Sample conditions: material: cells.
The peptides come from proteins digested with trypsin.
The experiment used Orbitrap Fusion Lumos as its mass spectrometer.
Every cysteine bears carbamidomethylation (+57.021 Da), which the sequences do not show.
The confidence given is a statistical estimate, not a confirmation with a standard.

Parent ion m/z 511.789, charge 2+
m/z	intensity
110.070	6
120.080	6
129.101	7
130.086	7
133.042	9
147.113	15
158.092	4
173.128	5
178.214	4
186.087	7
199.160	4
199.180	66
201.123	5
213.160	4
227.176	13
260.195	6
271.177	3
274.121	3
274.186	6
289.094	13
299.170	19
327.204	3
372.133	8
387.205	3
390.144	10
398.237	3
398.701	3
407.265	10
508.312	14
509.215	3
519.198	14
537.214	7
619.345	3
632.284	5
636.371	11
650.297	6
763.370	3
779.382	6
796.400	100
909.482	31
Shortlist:
#1 LLCQTFIK - confident
Modified residues: only the fixed ones
Chemical formula: C47H79N11O12S
Calculated monoisotopic mass: 1021.5630 Da
Share of listed intensity explained: 78%
Backbone bonds with an ion: 7 of 7
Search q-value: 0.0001
Measured neutral mass: 1021.563 Da
Marked peaks: 120.080 is imm F, 129.101 is y1-H2O, 130.086 is y1-NH3, 133.042 is imm C(cam), 147.113 is y1, 199.180 is a2, 227.176 is b2, 260.195 is y2, 274.121 is internal LC, 289.094 is internal CQ, 372.133 is internal CQT-H2O, 387.205 is b3, 390.144 is internal CQT, 398.701 is y6 2+, 407.265 is y3, 508.312 is y4, 537.214 is internal CQTF, 619.345 is y5-NH3, 636.371 is y5, 763.370 is b6, 779.382 is y6-NH3, 796.400 is y6, 909.482 is y7